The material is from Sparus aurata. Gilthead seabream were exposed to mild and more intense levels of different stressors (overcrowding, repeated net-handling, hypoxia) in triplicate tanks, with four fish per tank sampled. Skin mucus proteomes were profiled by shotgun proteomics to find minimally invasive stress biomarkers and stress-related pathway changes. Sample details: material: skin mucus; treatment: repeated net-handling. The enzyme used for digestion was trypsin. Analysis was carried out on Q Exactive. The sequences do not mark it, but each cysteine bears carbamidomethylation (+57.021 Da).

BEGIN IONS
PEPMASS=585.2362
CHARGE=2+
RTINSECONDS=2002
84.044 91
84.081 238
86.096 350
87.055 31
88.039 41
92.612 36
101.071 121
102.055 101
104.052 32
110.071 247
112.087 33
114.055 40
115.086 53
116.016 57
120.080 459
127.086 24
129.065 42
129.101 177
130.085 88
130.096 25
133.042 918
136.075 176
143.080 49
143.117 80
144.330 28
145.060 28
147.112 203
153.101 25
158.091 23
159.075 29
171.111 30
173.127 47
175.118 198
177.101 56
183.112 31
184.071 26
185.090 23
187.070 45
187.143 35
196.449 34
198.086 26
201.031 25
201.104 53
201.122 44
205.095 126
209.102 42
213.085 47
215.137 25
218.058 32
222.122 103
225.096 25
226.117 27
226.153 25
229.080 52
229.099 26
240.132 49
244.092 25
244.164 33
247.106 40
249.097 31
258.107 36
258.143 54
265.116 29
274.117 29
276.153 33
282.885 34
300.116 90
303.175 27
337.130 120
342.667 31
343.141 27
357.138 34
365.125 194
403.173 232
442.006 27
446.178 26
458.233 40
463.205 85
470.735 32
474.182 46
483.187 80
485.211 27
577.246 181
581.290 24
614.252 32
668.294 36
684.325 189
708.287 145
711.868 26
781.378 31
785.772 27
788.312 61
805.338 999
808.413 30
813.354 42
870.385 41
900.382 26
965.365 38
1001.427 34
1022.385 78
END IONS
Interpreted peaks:
y6 805.338
Imm-C(cam) 133.042
Imm-F 120.080
y6++ 403.173
y1 175.118
b3 365.125
y4 577.246
y5 708.287
b2 205.095
Imm-Q 101.071
a3 337.130
Imm-Q-NH3 84.044
y3 463.205
y7++ 483.187
y8 1022.385
y6-NH3 788.312
a2 177.101
y7 965.365
Imm-R-NH3 112.087
Imm-M 104.052
Imm-N 87.055
y2 303.175
int. PMN 343.141
y3-NH3 446.178
y1-NH3 158.091
Candidate sequences:
* FGCPMNCQR (confidence 99%)
Mods: only the fixed ones
Formula: C46H72N16O14S3
Theoretical neutral mass: 1168.4576 Da
Error: +0.2 ppm
Bond coverage: 8 of 8
Protein match: Fc gamma binding protein (FCGBP, A0A671TVG4)
Protein positions: 1882-1890
Taxon: Sparus aurata
Order not shown by the fragments: none